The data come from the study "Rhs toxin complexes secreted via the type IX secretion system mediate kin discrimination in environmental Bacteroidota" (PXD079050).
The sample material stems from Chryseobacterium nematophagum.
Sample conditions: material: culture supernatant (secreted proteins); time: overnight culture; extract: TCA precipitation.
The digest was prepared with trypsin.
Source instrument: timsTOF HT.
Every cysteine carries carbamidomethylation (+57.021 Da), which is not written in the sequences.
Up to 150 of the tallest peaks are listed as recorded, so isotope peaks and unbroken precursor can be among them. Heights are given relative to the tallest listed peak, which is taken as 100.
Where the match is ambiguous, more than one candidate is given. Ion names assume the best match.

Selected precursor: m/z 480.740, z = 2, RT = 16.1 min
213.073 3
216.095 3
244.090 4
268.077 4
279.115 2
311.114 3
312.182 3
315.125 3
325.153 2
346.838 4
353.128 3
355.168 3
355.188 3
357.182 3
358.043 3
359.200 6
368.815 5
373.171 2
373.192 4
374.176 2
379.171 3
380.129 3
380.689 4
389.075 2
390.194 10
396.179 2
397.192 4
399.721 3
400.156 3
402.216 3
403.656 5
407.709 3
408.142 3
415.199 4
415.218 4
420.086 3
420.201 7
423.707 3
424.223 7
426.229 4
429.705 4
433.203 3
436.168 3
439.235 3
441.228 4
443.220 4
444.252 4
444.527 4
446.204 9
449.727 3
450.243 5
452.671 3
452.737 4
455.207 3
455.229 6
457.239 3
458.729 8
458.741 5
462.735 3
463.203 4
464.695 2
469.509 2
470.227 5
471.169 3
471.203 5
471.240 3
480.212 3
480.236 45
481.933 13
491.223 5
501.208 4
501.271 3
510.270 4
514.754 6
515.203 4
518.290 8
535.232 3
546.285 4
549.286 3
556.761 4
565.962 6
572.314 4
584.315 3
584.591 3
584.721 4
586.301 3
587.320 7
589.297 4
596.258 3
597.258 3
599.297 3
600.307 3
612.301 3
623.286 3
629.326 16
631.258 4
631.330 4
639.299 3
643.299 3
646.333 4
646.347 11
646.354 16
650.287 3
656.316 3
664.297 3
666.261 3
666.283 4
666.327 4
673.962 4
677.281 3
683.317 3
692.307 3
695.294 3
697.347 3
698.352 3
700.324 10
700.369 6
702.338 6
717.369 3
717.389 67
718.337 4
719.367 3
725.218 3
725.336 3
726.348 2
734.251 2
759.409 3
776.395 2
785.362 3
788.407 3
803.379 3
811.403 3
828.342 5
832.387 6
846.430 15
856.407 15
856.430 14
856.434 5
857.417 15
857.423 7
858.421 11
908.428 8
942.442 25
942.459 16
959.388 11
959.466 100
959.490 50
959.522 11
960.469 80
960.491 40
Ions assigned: [(216.10, "a(2)"), (244.09, "b(2)"), (315.13, "b(3)"), (359.20, "y(6)^2"), (373.17, "y(3)-NH3"), (390.19, "y(3)"), (415.20, "y(7)-NH3^2"), (457.24, "int(EAQK)"), (501.27, "y(4)-NH3"), (518.29, "y(4)"), (629.33, "y(5)-NH3"), (646.35, "y(5)"), (700.32, "b(6)"), (700.37, "y(6)-NH3"), (717.39, "y(6)"), (846.43, "y(7)"), (960.47, "precursor")]
Top candidate: NEAQKENK (prob. 99%)
Formula: C38H65N13O16
Calculated monoisotopic mass: 959.4672 Da
Share of listed intensity explained: 24%
Cleavages seen: 6 of 7
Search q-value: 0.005
Source protein: Glycine zipper 2TM domain-containing protein (D1631_14620, A0A3M7LBG9)
Location: 223-230
Precursor neutral mass: 959.465 Da
Termini: one end was not made by the enzyme